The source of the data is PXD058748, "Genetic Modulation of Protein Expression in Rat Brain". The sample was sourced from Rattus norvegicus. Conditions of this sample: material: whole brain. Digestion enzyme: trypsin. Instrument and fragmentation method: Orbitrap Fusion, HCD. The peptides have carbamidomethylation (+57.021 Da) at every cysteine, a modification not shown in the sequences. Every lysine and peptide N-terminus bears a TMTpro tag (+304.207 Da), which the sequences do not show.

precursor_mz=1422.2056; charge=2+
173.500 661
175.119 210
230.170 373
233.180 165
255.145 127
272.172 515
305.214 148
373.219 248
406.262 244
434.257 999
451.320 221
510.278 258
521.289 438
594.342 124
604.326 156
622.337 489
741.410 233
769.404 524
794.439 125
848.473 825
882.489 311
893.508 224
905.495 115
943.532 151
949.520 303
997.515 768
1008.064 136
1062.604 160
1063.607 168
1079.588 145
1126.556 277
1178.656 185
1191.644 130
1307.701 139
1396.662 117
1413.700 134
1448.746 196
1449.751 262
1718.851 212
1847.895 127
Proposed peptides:
  ESTFLDEGPDEQEITPLQHTPR - almost certain, 99%
Mods: only the fixed ones
Elemental formula: C117[13C]7H192N30[15N]2O44
Calculated mass: 2842.3946 Da
Precursor mass error: +0.7 ppm
Explained intensity: 73%
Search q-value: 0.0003
Order not fixed by the main ion series: G8-D10, E11-Q12, P16-Q18
Labelled peaks:
173.500 661 unassigned
175.119 210 y1
230.170 373 unassigned
233.180 165 unassigned
255.145 127 y2-NH3
272.172 515 y2
305.214 148 intact tag
373.219 248 y3
406.262 244 a1
434.257 999 b1
451.320 221 unassigned
510.278 258 y4
521.289 438 b2
594.342 124 a3
604.326 156 b3-H2O
622.337 489 b3
741.410 233 a4
769.404 524 b4
794.439 125 unassigned
848.473 825 y7
882.489 311 b5
893.508 224 unassigned
905.495 115 unassigned
943.532 151 unassigned
949.520 303 y8
997.515 768 b6
1008.064 136 unassigned
1062.604 160 y9
1063.607 168 y9 13C
1079.588 145 unassigned
1126.556 277 b7
1178.656 185 unassigned
1191.644 130 y10
1307.701 139 unassigned
1396.662 117 unassigned
1413.700 134 p-NH3++
1448.746 196 y12
1449.751 262 y12 13C
1718.851 212 unassigned
1847.895 127 unassigned